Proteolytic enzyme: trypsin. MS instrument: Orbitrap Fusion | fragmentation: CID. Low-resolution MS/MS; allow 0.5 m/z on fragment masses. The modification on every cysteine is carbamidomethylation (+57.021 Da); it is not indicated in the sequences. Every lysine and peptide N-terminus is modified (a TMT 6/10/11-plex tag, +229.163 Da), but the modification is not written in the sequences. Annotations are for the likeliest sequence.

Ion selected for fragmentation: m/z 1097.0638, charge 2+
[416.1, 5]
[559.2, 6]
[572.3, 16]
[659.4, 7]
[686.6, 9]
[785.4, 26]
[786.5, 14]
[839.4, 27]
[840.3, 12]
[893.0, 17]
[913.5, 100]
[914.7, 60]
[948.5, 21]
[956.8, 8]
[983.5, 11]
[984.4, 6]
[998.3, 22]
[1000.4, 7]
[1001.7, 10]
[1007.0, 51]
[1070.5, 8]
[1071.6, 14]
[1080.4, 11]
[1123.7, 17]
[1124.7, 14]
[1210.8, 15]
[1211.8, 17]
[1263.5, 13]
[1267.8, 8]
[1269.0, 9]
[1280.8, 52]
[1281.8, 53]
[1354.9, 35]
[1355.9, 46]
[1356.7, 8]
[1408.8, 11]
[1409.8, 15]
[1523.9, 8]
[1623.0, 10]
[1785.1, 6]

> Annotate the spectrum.
y7 at 839.4, y9 at 983.5, y10 at 1070.5, y12 at 1280.8, y13 at 1408.8, b1 at 416.1, b3 at 572.3, b4 at 686.6, b5 at 785.4, b6 at 913.5, b8 at 1123.7, b9 at 1210.8, b10 at 1267.8, b11 at 1354.9, b5 isotope at 786.5, y7 isotope at 840.3, b6 isotope at 914.7, y9 isotope at 984.4, b8 isotope at 1124.7

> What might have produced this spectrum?
WGVNVQPLSGSPANFEVY [confident]

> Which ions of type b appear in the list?
b1, b3, b4, b5, b6, b8, b9, b10 and b11.